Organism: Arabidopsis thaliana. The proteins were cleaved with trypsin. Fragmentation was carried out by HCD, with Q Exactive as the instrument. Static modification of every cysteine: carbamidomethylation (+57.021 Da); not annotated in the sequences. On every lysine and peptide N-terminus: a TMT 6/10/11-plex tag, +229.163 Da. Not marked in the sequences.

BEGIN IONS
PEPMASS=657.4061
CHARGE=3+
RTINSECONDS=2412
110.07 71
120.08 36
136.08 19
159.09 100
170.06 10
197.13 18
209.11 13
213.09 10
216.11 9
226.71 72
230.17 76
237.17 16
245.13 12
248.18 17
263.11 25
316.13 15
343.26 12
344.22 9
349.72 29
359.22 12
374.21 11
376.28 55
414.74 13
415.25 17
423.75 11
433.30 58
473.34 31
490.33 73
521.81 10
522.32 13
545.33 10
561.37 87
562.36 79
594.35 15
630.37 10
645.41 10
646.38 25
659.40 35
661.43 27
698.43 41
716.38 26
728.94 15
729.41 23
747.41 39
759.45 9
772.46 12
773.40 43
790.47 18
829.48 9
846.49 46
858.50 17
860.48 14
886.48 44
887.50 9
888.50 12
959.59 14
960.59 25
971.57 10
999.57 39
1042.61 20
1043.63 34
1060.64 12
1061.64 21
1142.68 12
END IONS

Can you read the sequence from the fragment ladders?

For the precursor at m/z 657.4061 in charge state 3+, the neutral mass is 1969.196 Da.

y ions in order from the C-terminus, measured from water plus a proton (19.018):
y1 376.28: +357.26 = K(+229.16)
y2 433.30: +57.02 = G
y3 490.33: +57.03 = G
y4 561.37: +71.04 = A
y5 698.43: +137.06 = H
MH+ exceeds the last y ion by 1271.77, corresponding to an unread stretch

b series, N-terminal residue first, counted from a proton (1.007):
b(n) 646.38: +645.37 = an unread stretch
b(n) 747.41: +101.03 = T
b(n) 846.49: +99.08 = V
b(n) 959.59: +113.10 = L/I
b(n) 1060.64: +101.05 = T

Joining the ladders at b 1060.64 and y 698.43: 212.14 = a gap that may be L/I + V (this step gives no order)

The steps fix [645.37]TVLT[212.14]HAGGK, where a mass stands for residues that they leave open. I and L are not distinguished.

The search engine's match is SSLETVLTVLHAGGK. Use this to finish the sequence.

(+229.16)-SSLE weighs 645.354, for the gap of 645.37.
VL weighs 212.152, for the gap of 212.14.
Its calculated mass is 1969.161 Da, and the precursor gives 1969.196.

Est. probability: 99%
What each peak is: 561.37 (y4), 230.17 (intact tag), 490.33 (y3), 110.07 (H immonium), 433.30 (y2), 376.28 (y1), 846.49 (b6), 698.43 (y5), 747.41 (b5), 349.72 (y5++), 646.38 (b4), 729.41 (b5-H2O), 1042.61 (b8-H2O), 959.59 (b7), 1060.64 (b8)